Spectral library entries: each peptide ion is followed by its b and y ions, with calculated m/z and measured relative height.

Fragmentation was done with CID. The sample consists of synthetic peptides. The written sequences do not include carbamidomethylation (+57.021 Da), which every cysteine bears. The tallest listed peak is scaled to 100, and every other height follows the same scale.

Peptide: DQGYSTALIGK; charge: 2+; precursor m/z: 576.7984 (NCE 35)
204.134,22 "y_2+"
244.093,28 "b_2+"
251.173,1 "y_5++"
301.114,12 "b_3+"
317.218,14 "y_3+"
345.213,1 "y_7++"
426.745,1 "y_8++"
430.302,8 "y_4+"
455.256,1 "y_9++"
464.178,17 "b_4+"
501.340,7 "y_5+"
551.210,5 "b_5+"
602.387,11 "y_6+"
652.257,2 "b_6+"
689.419,59 "y_7+"
723.294,3 "b_7+"
836.378,10 "b_8+"
852.483,16 "y_8+"
909.504,100 "y_9+"
949.463,34 "b_9+"
1006.484,2 "b_10+"
1037.563,1 "y_10+"

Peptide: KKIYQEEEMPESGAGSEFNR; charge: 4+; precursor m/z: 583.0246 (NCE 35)
175.119,4 "y_1+"
218.619,1 "y_3++"
221.139,1 "b_5+++"
257.197,1 "b_2+"
264.153,1 "b_6+++"
267.176,1 "b_4++"
283.140,2 "y_4++"
289.162,12 "y_2+"
307.168,1 "b_7+++"
326.656,9 "y_5++"
331.205,3 "b_5++"
350.182,2 "b_8+++"
355.167,13 "y_6++"
370.281,3 "b_3+"
390.685,5 "y_7++"
419.196,8 "y_8++"
426.213,5 "b_10+++"
436.230,53 "y_3+"
460.248,9 "b_7++"
462.712,11 "y_9++"
469.227,10 "b_11+++"
498.238,11 "b_12+++"
517.245,10 "b_13+++"
524.769,17 "b_8++"
527.233,6 "y_10++"
533.345,8 "b_4+"
540.924,24 "b_14+++"
559.931,20 "b_15+++"
565.273,50 "y_4+"
588.942,5 "b_16+++"
590.289,38 "b_9++"
631.956,92 "b_17+++"
638.816,6 "b_10++"
641.280,3 "y_12++"
652.305,21 "y_5+"
661.403,4 "b_5+"
680.979,8 "b_18+++"
703.337,61 "b_11++"
709.326,44 "y_6+"
718.993,13 "b_19+++"
746.853,32 "b_12++"
770.323,3 "y_14++"
775.364,100 "b_13++"
780.363,8 "y_7+"
790.446,3 "b_6+"
810.882,81 "b_14++"
837.385,3 "y_8+"
839.393,35 "b_15++"
882.909,7 "b_16++"
919.488,2 "b_7+"
924.417,2 "y_9+"
947.430,11 "b_17++"
980.405,1 "y_17++"
1048.531,1 "b_8+"
1053.460,1 "y_10+"
1100.994,1 "y_19++"
1179.571,1 "b_9+"

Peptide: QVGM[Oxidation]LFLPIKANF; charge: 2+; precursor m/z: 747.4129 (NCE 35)
228.134,1 "b_2+"
280.129,3 "y_2+"
285.156,1 "b_3+"
345.203,1 "y_6++"
351.166,2 "y_3+"
401.745,1 "y_7++"
432.191,2 "b_4+"
475.279,1 "y_8++"
479.261,15 "y_4+"
545.275,4 "b_5+"
572.333,1 "b_10++"
592.345,2 "y_5+"
605.339,1 "y_10++"
633.849,4 "y_11++"
664.873,12 "b_12++"
683.384,3 "y_12++"
689.398,100 "y_6+"
692.344,9 "b_6+"
802.482,25 "y_7+"
805.428,32 "b_7+"
902.480,1 "b_8+"
949.551,16 "y_8+"
1015.565,10 "b_9+"
1062.635,6 "y_9+"
1143.659,4 "b_10+"
1209.670,1 "y_10+"
1214.697,6 "b_11+"
1266.692,11 "y_11+"
1328.740,1 "b_12+"
1365.760,1 "y_12+"

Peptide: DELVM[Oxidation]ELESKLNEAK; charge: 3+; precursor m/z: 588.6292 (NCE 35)
218.150,2 "y_2+"
231.121,1 "y_4++"
245.077,16 "b_2+"
347.193,1 "y_3+"
351.711,1 "y_6++"
358.161,11 "b_3+"
395.227,2 "y_7++"
457.229,5 "b_4+"
459.748,6 "y_8++"
461.235,1 "y_4+"
516.290,2 "y_9++"
574.320,3 "y_5+"
580.812,5 "y_10++"
595.784,1 "b_10++"
604.265,1 "b_5+"
652.326,1 "b_11++"
654.329,26 "y_11++"
702.414,1 "y_6+"
703.863,63 "y_12++"
709.348,1 "b_12++"
733.307,1 "b_6+"
760.405,100 "y_13++"
773.869,3 "b_13++"
789.446,1 "y_7+"
809.387,1 "b_14++"
846.391,2 "b_7+"
918.489,1 "y_8+"
975.434,1 "b_8+"
1031.573,1 "y_9+"
1062.466,1 "b_9+"
1160.616,1 "y_10+"
1190.561,1 "b_10+"
1303.645,1 "b_11+"

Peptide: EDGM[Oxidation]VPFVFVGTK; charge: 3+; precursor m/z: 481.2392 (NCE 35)
147.113,7 "y_1+"
153.095,1 "y_3++"
245.077,12 "b_2+"
276.163,47 "y_5++"
302.098,1 "b_3+"
305.182,23 "y_3+"
325.697,19 "y_6++"
404.250,47 "y_4+"
447.758,89 "y_8++"
449.134,40 "b_4+"
497.292,16 "y_9++"
548.202,51 "b_5+"
551.319,100 "y_5+"
599.320,22 "y_11++"
645.255,27 "b_6+"
650.387,50 "y_6+"
792.323,36 "b_7+"
797.456,20 "y_7+"
891.392,15 "b_8+"
894.508,7 "y_8+"
993.577,1 "y_9+"
1038.460,9 "b_9+"
1137.529,1 "b_10+"